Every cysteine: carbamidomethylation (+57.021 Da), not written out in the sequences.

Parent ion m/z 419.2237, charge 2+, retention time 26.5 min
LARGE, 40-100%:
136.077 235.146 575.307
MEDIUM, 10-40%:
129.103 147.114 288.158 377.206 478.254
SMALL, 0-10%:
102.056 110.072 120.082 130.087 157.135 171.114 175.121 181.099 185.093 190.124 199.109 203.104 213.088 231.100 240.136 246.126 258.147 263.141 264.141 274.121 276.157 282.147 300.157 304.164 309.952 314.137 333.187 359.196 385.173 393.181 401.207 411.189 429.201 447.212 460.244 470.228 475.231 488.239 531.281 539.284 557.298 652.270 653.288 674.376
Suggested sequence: YVPTTEK
Probability correct: 0.99
Next best: none close
Chemical formula: C38H60N8O13
Theoretical neutral mass: 836.4280 Da
Intensity explained: 86%
Cleavages seen: 6 of 6
Protein: Regucalcin (101745878, A0A8R2APY2)
Position in protein: 40-46
Protein's organism: Bombyx mori
Measured neutral mass: 836.433 Da
Labelled peaks: 102.056 is E immonium, 129.103 is y1-H2O+, 130.087 is y1-NH3+, 136.077 is Y immonium, 147.114 is y1+, 171.114 is internal-PT-CO, 181.099 is internal-PT-H2O, 185.093 is internal-TT-H2O, 199.109 is internal-PT, 203.104 is internal-TT, 213.088 is internal-TE-H2O, 231.100 is internal-TE, 235.146 is a2+, 258.147 is y2-H2O+, 263.141 is b2+, 276.157 is y2+, 282.147 is internal-PTT-H2O, 288.158 is y5++, 300.157 is internal-PTT, 359.196 is y3-H2O+, 377.206 is y3+, 429.201 is internal-PTTE, 460.244 is y4-H2O+, 478.254 is y4+, 557.298 is y5-H2O+, 575.307 is y5+, 674.376 is y6+

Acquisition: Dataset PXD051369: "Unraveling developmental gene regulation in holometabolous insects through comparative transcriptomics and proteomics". The sample originates from Bombyx mori. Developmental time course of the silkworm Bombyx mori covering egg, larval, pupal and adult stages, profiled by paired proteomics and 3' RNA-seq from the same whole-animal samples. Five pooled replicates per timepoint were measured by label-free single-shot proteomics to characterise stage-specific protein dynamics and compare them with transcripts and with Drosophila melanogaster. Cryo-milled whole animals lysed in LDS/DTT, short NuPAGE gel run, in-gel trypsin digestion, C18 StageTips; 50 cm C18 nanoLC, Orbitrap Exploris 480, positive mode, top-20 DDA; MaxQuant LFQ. Sample conditions: material: whole animal; time: egg, freshly laid (white); stage: egg. The proteins had been digested by trypsin. The spectra come from Orbitrap Exploris 480, and fragmentation was by HCD.